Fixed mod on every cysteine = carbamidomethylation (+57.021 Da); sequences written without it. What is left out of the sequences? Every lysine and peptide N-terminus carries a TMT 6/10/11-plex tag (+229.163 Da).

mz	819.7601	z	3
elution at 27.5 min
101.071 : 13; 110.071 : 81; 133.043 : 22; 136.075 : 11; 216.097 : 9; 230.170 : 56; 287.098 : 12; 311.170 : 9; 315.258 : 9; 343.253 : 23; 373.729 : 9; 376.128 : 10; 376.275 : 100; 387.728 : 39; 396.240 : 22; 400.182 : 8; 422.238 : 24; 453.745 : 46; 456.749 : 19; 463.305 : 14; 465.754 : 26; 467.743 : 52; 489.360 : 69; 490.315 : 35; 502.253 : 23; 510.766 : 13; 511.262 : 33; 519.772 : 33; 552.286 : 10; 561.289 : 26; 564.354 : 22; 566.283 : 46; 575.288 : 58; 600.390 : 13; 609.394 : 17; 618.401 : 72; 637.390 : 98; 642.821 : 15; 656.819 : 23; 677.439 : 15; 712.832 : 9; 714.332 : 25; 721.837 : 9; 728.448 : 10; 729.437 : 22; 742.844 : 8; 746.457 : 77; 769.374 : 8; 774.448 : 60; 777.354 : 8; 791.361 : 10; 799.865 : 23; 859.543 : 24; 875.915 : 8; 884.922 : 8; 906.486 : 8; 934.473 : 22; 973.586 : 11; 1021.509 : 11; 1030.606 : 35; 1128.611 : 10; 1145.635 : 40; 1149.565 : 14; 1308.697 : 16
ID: LFFHCSQYN(deam)GNLQELK
Estimated probability: 99%
PTMs: deamidation on N9; Elemental formula: C106[13C]8H171N25[15N]2O31S; Calculated monoisotopic mass: 2456.2564 Da; Precursor mass error: +0.8 ppm; Matched intensity: 77%; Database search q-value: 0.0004; Observed mass: 2456.258 Da; Order not shown by the fragments: none
Annotated peaks: 101.07 Imm-Q, 110.07 Imm-H, 133.04 Imm-C(cam), 136.08 Imm-Y, 216.10 int(SQ), 230.17 tag ion, 287.10 int(N(deam)GN), 315.26 a1, 343.25 b1, 373.73 y4²⁺, 376.13 int(CSQ), 376.28 y1, 387.73 b4²⁺, 400.18 int(N(deam)GNL), 467.74 b5²⁺, 489.36 y2, 502.25 b6-H2O²⁺, 511.26 b6²⁺, 566.28 b7-H2O²⁺, 575.29 b7²⁺, 600.39 y3-H2O, 609.39 a3, 618.40 y3, 637.39 b3, 656.82 b8²⁺, 714.33 b9²⁺, 728.45 y4-H2O, 729.44 y4-NH3, 742.84 b10²⁺, 746.46 y4, 774.45 b4, 799.87 b11²⁺, 859.54 y5, 906.49 a5, 934.47 b5, 973.59 y6, 1021.51 b6, 1030.61 y7, 1128.61 y8-NH3, 1145.64 y8, 1149.57 b7, 1308.70 y9

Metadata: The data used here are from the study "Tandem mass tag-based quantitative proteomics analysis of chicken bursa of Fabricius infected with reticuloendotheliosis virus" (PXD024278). The biological source of the sample is Gallus gallus. Experimental condition: strain: specific-pathogen-free chicken; material: bursa of Fabricius; fraction: 5. The enzyme used for digestion was trypsin. Fragmentation: HCD; instrument: Q Exactive Plus.